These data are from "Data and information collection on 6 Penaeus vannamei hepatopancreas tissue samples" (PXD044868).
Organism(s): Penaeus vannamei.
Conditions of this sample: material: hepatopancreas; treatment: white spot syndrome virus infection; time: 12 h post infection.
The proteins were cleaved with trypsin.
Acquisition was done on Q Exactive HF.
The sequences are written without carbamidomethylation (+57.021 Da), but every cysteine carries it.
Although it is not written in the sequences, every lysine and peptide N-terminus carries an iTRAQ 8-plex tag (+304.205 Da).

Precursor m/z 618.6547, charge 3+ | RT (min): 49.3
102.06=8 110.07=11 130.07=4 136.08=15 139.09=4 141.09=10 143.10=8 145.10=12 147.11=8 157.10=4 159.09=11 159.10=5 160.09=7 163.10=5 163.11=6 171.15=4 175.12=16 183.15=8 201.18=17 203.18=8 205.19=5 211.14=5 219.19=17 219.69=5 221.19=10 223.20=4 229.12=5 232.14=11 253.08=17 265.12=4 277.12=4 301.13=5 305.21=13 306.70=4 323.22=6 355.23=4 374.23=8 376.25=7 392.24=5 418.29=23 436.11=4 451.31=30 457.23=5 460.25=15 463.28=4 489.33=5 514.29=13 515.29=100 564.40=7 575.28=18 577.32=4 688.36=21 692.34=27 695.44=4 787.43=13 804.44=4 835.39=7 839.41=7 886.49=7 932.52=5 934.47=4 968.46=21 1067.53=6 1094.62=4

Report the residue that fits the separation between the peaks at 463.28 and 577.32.
gap=114.04; residue=asparagine (N); residue mass=114.04

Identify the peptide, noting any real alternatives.
SANDFEVVLDVEGR (prob. 99%)

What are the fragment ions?
102.06 Imm-E; 175.12 y1; 232.14 y2; 392.24 b1; 457.23 int(LDVE); 460.25 y4; 463.28 b2; 575.28 y5; 577.32 b3; 688.36 y6; 692.34 b4; 787.43 y7; 839.41 b5; 886.49 y8; 968.46 b6; 1067.53 b7

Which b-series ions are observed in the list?
b1, b2, b3, b4, b5, b6 and b7.

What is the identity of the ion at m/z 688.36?
For m/z 688.36, the assignment is y6: the last 6 residues (LDVEGR), charge 1+.

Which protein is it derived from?
Glucosylceramidase (C7M84_005259, A0A423TIA5), residues 469 to 482 (other genes whose proteins hold it: 1).